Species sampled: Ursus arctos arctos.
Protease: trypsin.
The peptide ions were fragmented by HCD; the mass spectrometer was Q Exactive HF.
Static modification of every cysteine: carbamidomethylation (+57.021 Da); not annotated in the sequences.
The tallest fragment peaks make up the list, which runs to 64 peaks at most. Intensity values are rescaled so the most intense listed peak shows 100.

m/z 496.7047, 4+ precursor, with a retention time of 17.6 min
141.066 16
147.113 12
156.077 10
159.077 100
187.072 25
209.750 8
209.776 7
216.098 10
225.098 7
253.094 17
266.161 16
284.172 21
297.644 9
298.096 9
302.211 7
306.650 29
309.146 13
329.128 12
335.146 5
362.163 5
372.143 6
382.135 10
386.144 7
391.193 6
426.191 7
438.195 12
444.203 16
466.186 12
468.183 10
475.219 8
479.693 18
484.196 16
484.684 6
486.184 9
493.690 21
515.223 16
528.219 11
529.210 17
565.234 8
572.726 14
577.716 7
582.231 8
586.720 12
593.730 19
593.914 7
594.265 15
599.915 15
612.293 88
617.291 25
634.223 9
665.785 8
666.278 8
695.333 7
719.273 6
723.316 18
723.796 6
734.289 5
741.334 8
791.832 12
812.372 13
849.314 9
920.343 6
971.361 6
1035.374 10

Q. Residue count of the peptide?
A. The peptide is 17 residues long.

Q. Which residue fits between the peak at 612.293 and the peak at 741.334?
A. Gap 129.041: glutamate (E), residue mass 129.043.

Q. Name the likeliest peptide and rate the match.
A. {"DASQHDHEDHAEPACHK": 0.99}

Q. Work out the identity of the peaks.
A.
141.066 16 ?
147.113 12 y1
156.077 10 ?
159.077 100 a2
187.072 25 b2
209.750 8 ?
209.776 7 ?
216.098 10 int. SQ
225.098 7 int. HD-28
253.094 17 int. HD
266.161 16 y2-18
284.172 21 y2
297.644 9 ?
298.096 9 int. CH
302.211 7 ?
306.650 29 y5(2+)
309.146 13 ?
329.128 12 int. PAC
335.146 5 ?
362.163 5 y6-18(2+)
372.143 6 ?
382.135 10 int. DHE
386.144 7 ?
391.193 6 ?
426.191 7 y3-18
438.195 12 ?
444.203 16 y3
466.186 12 int. PACH
468.183 10 int. SQHD
475.219 8 y8(2+)
479.693 18 ?
484.196 16 ?
484.684 6 ?
486.184 9 ?
493.690 21 ?
515.223 16 ?
528.219 11 y13(3+)
529.210 17 ?
565.234 8 ?
572.726 14 ?
577.716 7 b10-18(2+)
582.231 8 ?
586.720 12 b10(2+)
593.730 19 ?
593.914 7 ?
594.265 15 ?
599.915 15 y15(3+)
612.293 88 y5
617.291 25 ?
634.223 9 ?
665.785 8 y11(2+)
666.278 8 ?
695.333 7 ?
719.273 6 ?
723.316 18 y6-18
723.796 6 ?
734.289 5 ?
741.334 8 y6
791.832 12 y13(2+)
812.372 13 y7
849.314 9 ?
920.343 6 b8
971.361 6 ?
1035.374 10 b9

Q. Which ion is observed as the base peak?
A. Peak m/z 159.077 -> a2: the first 2 residues (DA), charge 1+, minus CO.

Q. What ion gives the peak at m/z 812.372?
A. m/z 812.372 represents y7, namely the last 7 residues (AEPACHK), charge 1+.